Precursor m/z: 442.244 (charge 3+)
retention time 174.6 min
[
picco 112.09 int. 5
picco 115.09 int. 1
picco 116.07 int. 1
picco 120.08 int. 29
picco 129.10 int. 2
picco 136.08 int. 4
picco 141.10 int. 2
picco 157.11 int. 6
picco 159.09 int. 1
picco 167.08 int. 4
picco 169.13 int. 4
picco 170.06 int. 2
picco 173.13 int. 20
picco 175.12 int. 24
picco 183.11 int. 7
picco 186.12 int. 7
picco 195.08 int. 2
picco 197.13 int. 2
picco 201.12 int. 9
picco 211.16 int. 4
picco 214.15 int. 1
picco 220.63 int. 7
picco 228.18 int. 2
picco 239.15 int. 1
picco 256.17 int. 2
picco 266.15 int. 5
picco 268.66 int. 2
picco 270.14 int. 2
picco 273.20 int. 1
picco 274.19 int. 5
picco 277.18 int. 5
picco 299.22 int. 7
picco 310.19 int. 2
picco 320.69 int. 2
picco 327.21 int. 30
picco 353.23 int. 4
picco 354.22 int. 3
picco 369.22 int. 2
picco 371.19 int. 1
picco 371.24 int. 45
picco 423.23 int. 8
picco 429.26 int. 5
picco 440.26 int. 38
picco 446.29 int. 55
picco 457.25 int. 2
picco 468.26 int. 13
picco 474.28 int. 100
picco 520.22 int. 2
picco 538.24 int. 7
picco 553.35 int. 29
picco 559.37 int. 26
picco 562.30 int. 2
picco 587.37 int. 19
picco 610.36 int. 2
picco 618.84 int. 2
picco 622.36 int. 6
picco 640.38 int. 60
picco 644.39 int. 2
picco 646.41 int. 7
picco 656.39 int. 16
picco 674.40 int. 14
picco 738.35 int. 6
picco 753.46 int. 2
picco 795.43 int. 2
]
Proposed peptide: RVAFISLS[Phospho]PVR (0.99)
Mods: phosphorylation on S8
Chemical formula: C57H98N17O17P
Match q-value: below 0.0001
Protein's organism: Homo sapiens
Neutral mass: 1323.710 Da
Order not fixed by the main ion series: R1-V2
Marked peaks: 175.12: y1, 274.19: y2, 371.24: y3, 186.12: y3 2+, 538.24: y4, 738.35: y6, 256.17: b2, 327.21: b3, 474.28: b4, 587.37: b5, 674.40: b6, 157.11: y1-H2O, 353.23: y3-H2O, 354.22: y3-NH3, 440.26: y4-H3PO4, 520.22: y4-H2O, 220.63: y4-H3PO4 2+, 553.35: y5-H3PO4, 277.18: y5-H3PO4 2+, 640.38: y6-H3PO4, 320.69: y6-H3PO4 2+, 753.46: y7-H3PO4, 239.15: b2-NH3, 120.08: b2-NH3 2+, 310.19: b3-NH3, 457.25: b4-NH3, 656.39: b6-H2O, 228.18: a2, 299.22: a3, 446.29: a4, 559.37: a5, 646.41: a6, 169.13: int(PV-CO), 173.13: int(IS-CO), 183.11: int(IS-H2O), 197.13: int(PV), 201.12: int(IS), 112.09: imm(R-NH3)

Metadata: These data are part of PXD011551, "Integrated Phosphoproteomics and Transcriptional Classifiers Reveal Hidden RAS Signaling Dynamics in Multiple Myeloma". Organism: Homo sapiens. Sample details: health: multiple myeloma; strain: AMO-1; extract: phosphopeptide enrichment (Fe3+-IMAC). Cleaved with trypsin. The instrument was Q Exactive Plus, and the fragmentation method was HCD.